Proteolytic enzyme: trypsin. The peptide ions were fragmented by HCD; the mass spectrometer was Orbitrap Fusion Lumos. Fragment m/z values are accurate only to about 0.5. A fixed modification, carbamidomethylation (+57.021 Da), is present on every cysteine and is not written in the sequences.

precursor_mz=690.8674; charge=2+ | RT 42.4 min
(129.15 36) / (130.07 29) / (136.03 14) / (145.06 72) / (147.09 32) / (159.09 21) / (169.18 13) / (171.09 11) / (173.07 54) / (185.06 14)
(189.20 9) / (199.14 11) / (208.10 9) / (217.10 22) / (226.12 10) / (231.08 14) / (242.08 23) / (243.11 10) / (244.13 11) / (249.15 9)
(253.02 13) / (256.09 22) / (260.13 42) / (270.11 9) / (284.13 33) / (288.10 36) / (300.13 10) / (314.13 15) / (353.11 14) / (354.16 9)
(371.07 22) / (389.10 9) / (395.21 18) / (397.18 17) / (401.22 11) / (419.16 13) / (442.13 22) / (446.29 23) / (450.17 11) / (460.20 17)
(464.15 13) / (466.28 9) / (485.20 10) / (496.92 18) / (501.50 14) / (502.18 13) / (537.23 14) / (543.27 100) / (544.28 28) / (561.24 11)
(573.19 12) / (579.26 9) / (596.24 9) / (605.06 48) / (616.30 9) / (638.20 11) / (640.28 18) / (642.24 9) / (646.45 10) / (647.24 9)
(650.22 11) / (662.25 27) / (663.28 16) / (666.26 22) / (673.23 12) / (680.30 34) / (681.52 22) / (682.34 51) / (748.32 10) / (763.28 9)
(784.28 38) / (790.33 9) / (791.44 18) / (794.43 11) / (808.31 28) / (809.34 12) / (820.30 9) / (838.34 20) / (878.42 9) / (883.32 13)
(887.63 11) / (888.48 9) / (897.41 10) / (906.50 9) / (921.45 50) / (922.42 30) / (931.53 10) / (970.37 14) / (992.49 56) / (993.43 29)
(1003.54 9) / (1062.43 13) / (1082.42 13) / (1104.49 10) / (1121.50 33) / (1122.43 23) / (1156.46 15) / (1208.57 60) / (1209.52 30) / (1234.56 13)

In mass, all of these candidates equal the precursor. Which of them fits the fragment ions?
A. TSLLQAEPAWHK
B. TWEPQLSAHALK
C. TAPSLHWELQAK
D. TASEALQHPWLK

D fits best. b and y ion matches: 8 for A, 9 for B, 9 for C and 20 for D.

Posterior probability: 0.99
Identified fragments: 543.27 -> y4, 145.06 -> a2, 1208.57 -> y10, 992.49 -> y8, 173.07 -> b2, 921.45 -> y7, 605.06 -> y10(2+), 260.13 -> y2, 680.30 -> y5, 1121.50 -> y9, 147.09 -> y1, 1209.52 -> y10 iso1, 922.42 -> y7 iso1, 993.43 -> y8 iso1, 544.28 -> y4 iso1, 808.31 -> y6, 446.29 -> y3, 242.08 -> b3-H2O or y2-H2O, 1122.43 -> y9 iso1, 442.13 -> b5-H2O, 371.07 -> b4-H2O, 159.09 -> imm. W, 838.34 -> b8, 640.28 -> y11(2+), 496.92 -> y8(2+), 460.20 -> b5, 1234.56 -> b11, 573.19 -> b6, 809.34 -> y6 iso1, 561.24 -> y9(2+) or b10(2+), 1104.49 -> b10-NH3 or y9-NH3, 389.10 -> b4, 820.30 -> b8-H2O